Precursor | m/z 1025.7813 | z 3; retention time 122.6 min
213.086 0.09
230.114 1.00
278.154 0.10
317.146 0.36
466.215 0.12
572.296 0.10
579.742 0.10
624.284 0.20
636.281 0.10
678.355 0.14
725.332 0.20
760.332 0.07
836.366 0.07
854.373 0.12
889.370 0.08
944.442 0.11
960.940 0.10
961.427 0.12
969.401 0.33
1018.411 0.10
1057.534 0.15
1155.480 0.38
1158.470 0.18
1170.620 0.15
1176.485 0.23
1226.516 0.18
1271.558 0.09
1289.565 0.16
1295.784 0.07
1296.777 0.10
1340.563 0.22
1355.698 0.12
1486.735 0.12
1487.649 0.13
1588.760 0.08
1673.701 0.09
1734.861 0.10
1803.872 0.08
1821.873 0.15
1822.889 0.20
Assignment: KMNQEEEEGTIIDAFNAWDETGTGMMK
Confidence in the match: secure
Modifications: none | Theoretical neutral mass: 3074.3307 Da | Matched intensity: 54% | Cleavages seen: 15 of 26 | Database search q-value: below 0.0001 | From protein: EF-hand domain-containing protein (NEMVEDRAFT_v1g209417, A7SAV1) | Protein's organism: Nematostella vectensis | Measured neutral mass: 3074.322 Da | Residues the ladder does not order: K1-E6, G9-T10, D13-F15, G22-T23, G24-M25, M26-K27
What each peak is:
y2: 278.15
TGTG internal: 317.15
y4: 466.22
b10-H2O^2: 579.74
y6: 624.28
b11-H2O^2: 636.28
y7: 725.33
b6: 760.33
y8-H2O: 836.37
y8: 854.37
b7: 889.37
b17^2: 960.94
y9: 969.40
b8: 1018.41
y10: 1155.48
b10-H2O: 1158.47
b10: 1176.49
y11: 1226.52
b11-H2O: 1271.56
b11: 1289.57
y12: 1340.56
y15: 1673.70

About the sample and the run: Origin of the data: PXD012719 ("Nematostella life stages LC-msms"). The sample under study is from Nematostella vectensis. The protein sample was treated with trypsin for digestion. Tandem mass spectra were obtained on Q Exactive by means of HCD fragmentation.